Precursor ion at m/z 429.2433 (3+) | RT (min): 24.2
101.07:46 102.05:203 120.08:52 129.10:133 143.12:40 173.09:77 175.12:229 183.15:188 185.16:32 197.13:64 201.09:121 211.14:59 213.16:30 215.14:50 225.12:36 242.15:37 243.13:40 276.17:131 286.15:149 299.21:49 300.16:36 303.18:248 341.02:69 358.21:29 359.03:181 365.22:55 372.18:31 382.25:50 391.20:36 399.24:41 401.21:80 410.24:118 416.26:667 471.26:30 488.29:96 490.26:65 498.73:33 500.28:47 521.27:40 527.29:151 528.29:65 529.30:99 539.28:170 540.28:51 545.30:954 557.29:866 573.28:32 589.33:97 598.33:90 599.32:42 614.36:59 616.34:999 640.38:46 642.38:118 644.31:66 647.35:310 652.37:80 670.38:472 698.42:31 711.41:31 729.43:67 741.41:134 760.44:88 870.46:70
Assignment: KGLEEIAELQR
Confidence: 99%
Mods: none
Chemical formula: C55H96N16O19
Error: +3.3 ppm
Protein: Ribonuclease PH (rph, B2UNC2)
Protein positions: 235-245
Residues the ladder does not order: K1-L3
Peaks accounted for: 101.07 imm. Q, 102.05 imm. E, 173.09 int AE-CO, 175.12 y(1), 201.09 int AE, 215.14 int LE-CO, 225.12 int LE-H2O, 242.15 int LQ, 243.13 int LE, 286.15 y(2)-NH3, 299.21 b(3), 300.16 int GLE, 303.18 y(2), 365.22 y(6)²⁺, 372.18 int LEE, 399.24 y(3)-NH3, 410.24 b(4)-H2O, 416.26 y(3), 527.29 y(4)-H2O, 529.30 a(5), 539.28 b(5)-H2O, 545.30 y(4), 557.29 b(5), 598.33 y(5)-H2O, 616.34 y(5), 642.38 a(6), 652.37 b(6)-H2O, 670.38 b(6), 711.41 y(6)-H2O, 741.41 b(7), 870.46 b(8)
Probably co-isolated: KVPYPLVVDTR, charge 3, m/z 429.59; its peaks: 276.17 y(2), 391.20 y(3), 488.29 b(4), 490.26 y(4), 589.33 y(5), 698.42 b(6)

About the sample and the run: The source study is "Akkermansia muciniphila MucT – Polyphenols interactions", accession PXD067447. The sample analysed here came from Akkermansia muciniphila ATCC BAA-835. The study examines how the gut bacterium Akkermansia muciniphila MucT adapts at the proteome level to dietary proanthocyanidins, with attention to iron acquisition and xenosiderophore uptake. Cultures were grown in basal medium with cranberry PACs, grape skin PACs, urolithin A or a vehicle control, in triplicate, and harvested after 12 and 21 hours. Experimental condition: strain: MucT (ATCC BAA-835); material: cells; medium: basal medium; treatment: vehicle control; time: 21 h. The proteins were cleaved with trypsin. Spectra were recorded on Orbitrap Exploris 480 using HCD fragmentation.